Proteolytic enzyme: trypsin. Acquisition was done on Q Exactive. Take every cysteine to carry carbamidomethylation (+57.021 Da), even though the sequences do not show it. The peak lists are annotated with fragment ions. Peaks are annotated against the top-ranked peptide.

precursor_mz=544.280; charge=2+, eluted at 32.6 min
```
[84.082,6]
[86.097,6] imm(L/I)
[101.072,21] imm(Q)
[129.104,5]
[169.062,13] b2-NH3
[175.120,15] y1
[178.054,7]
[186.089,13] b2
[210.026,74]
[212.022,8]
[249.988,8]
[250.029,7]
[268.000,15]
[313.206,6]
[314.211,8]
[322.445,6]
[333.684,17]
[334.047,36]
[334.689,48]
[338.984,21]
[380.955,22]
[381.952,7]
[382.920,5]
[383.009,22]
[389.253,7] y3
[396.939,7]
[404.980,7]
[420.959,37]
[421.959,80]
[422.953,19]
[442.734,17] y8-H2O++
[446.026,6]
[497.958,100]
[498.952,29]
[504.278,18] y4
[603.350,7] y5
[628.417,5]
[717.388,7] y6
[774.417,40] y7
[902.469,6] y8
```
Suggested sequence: ANQGNVDITR [confident, 99%]
Modifications: none; Theoretical neutral mass: 1086.5418 Da; Matched intensity: 21%; Backbone bonds with an ion: 7 of 9; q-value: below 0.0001; Neutral mass: 1086.545 Da